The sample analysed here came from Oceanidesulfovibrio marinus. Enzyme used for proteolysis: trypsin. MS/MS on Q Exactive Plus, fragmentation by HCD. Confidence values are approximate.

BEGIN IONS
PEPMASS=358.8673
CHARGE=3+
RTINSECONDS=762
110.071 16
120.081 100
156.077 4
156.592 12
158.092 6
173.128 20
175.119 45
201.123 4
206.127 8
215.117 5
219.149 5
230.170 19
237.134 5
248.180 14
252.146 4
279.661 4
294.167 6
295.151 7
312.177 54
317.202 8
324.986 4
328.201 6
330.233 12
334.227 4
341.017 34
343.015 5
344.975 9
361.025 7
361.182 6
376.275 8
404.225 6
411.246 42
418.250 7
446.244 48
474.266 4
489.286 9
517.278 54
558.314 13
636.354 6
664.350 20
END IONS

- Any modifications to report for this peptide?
  Yes, modified as follows: a TMT 6/10/11-plex tag on the N-terminus.

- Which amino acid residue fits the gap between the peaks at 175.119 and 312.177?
  For a gap of 137.058, the match is histidine (H), with residue mass 137.059.

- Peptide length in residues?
  Residue count: 7.

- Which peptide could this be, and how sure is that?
  [+229.1629]-SEAFVHR (prob. 0.99)

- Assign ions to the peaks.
  110.071 [imm. H]; 120.081 [imm. F]; 156.592 [y2²⁺]; 158.092 [y1-NH3]; 175.119 [y1]; 206.127 [y3²⁺]; 230.170 [tag ion]; 237.134 [internal VH]; 279.661 [y4²⁺]; 294.167 [y2-H2O]; 295.151 [y2-NH3]; 312.177 [y2]; 317.202 [b1]; 411.246 [y3]; 418.250 [a2]; 446.244 [b2]; 489.286 [a3]; 517.278 [b3]; 558.314 [y4]; 636.354 [a4]; 664.350 [b4]

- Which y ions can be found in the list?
  y1, y2, y3 and y4.

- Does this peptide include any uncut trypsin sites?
  Count: 0.

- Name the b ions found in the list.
  b1, b2, b3 and b4.